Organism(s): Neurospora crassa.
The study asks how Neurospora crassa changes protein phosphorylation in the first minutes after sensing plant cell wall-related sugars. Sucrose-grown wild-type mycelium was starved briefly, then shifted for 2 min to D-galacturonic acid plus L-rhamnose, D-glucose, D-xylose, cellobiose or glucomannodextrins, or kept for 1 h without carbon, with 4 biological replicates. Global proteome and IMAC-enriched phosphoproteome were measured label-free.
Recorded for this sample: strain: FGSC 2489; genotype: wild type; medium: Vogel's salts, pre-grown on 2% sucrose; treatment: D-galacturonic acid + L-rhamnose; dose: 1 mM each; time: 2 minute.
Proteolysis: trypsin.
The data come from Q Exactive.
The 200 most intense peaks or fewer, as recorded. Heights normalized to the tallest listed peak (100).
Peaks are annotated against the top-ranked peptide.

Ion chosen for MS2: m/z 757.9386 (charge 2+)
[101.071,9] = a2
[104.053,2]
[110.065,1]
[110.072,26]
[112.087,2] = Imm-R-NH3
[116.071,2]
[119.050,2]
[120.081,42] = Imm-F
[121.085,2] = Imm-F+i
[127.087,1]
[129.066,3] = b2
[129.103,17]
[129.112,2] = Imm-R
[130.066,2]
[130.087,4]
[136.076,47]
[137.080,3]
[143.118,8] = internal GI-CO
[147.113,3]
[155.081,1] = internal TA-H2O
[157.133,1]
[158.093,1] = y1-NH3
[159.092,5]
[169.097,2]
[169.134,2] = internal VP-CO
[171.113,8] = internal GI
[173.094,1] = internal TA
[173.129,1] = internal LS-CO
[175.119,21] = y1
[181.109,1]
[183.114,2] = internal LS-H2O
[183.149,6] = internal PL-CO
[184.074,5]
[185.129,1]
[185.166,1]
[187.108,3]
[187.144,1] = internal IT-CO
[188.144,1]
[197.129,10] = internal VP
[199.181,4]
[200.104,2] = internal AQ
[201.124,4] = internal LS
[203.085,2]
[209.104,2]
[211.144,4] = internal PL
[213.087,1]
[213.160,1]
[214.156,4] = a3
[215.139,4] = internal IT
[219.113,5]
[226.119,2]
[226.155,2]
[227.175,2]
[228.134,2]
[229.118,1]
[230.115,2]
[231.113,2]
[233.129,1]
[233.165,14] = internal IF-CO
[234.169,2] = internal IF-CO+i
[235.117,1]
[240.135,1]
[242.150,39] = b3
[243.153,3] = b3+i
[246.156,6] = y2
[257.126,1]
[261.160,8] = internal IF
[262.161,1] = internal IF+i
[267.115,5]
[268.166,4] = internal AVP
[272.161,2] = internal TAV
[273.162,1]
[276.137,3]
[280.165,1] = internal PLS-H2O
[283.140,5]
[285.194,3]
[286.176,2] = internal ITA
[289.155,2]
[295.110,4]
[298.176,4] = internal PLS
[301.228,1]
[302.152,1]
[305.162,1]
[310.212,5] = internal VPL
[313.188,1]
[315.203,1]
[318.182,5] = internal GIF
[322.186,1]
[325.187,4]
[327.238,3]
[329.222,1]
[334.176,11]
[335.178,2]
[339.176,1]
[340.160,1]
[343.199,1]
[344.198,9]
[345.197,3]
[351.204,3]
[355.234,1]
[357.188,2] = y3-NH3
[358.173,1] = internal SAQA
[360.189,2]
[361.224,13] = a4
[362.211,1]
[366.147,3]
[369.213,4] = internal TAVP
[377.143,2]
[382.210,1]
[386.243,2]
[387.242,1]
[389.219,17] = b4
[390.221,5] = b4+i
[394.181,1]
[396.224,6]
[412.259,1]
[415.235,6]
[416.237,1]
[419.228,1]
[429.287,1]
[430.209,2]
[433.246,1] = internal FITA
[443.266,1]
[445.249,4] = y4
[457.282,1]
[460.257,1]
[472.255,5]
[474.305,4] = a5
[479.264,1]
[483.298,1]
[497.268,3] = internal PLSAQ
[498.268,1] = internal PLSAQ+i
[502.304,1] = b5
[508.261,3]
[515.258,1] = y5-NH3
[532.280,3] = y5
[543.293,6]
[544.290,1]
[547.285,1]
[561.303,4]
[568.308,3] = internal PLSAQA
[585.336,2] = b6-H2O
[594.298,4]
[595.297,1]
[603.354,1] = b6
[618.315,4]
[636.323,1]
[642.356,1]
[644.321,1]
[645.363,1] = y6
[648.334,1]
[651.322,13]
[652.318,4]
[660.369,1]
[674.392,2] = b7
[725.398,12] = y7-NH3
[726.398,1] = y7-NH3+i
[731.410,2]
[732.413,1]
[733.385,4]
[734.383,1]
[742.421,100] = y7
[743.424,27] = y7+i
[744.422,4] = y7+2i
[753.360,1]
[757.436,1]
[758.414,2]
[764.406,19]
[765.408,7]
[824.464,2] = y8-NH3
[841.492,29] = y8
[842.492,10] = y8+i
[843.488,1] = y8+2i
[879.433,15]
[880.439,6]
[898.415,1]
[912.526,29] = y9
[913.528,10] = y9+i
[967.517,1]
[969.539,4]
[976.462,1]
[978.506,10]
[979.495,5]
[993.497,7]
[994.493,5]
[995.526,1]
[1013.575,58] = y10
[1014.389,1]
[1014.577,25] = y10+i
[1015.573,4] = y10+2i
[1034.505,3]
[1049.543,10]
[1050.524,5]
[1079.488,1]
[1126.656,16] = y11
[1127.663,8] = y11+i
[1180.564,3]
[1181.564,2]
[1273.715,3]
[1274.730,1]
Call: AGIFITAVPLSAQAR [0.99]
Modified residues: none; Elemental formula: C69H115N19O19; Monoisotopic mass: 1513.8617 Da; Mass error: +0.6 ppm; Matched intensity: 59%; Residues whose order the peaks leave open: A1-G2, A12-Q13